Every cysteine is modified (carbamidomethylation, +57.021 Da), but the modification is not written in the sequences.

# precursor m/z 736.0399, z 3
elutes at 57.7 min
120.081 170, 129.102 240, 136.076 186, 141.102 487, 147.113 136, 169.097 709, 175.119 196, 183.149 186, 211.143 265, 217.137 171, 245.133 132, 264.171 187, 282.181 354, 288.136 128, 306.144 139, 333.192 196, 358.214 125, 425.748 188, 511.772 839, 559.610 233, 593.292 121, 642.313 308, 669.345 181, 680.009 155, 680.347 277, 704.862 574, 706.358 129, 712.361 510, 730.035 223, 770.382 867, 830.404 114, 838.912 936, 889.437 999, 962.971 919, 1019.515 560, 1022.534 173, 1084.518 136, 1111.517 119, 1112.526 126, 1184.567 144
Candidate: APLFTHMAVTDGDRYIVSGR
Certainty: 99%
Mods: none | Precursor error: -1.0 ppm | Intensity explained: 84% | Cleavages seen: 11 of 19 | Taxon: Dicentrarchus labrax | Stretches of unproven order: V9-D11, G12-D13, R14-G19
Fragment matches: 175.119 is y1 +R, 425.748 is y7²⁺, 1022.534 is y9 +GD, 511.772 is y9²⁺, 669.345 is y12²⁺ +VTD, 704.862 is y13²⁺ +A, 770.382 is y14²⁺ +M, 838.912 is y15²⁺ +H, 889.437 is y16²⁺ +T, 962.971 is y17²⁺ +F, 642.313 is y17³⁺, 1019.515 is y18²⁺ +L, 680.009 is y18³⁺, 712.361 is y19³⁺ +P, 169.097 is b2 +AP, 282.181 is b3 +L, 1184.567 is b11, 830.404 is y15-NH3²⁺, 264.171 is b3-H2O, 141.102 is a2, 730.035 is precursor-H2O³⁺, 183.149 is internal-PL-CO, 211.143 is internal-PL, 358.214 is internal-PLF, 120.081 is imm(F), 136.076 is imm(Y), 680.347 is y18³⁺ iso1

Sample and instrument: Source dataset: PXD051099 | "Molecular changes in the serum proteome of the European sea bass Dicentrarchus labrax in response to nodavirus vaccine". Species: Dicentrarchus labrax. The sample: material: blood serum. The digesting enzyme was trypsin. MS/MS acquired on Orbitrap Exploris 480.